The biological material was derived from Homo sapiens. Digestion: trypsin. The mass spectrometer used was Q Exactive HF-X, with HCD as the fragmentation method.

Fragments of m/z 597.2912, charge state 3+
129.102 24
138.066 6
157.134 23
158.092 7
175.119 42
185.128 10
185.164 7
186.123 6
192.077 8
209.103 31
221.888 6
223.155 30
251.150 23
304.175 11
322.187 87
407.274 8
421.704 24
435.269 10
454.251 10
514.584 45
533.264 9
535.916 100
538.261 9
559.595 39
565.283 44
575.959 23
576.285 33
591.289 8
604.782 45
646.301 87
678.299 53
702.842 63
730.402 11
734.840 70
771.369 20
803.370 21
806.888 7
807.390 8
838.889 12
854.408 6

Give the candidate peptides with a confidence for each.
IAHIM(ox)GPPDRCEHAAR
Certainty: 99%

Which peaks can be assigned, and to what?
a2 = 157.13; y1-17 = 158.09; y1 = 175.12; b2 = 185.13; internal-AH = 209.10; internal-HI-28 = 223.16; internal-HI = 251.15; b3-18 = 304.18; b3 = 322.19; a4 = 407.27; y7^2+ = 421.70; b4 = 435.27; y4 = 454.25; y14^3+ = 535.92; y15^3+ = 559.60; y5-18 = 565.28; p-64^3+ = 575.96; p-18^3+ = 591.29; y11^2+ = 604.78; y12-64^2+ = 646.30; y12^2+ = 678.30; y13-64^2+ = 702.84; y13^2+ = 734.84; y14-64^2+ = 771.37; y14^2+ = 803.37; y15-64^2+ = 806.89; y15-64^2+ iso1 = 807.39; y15^2+ = 838.89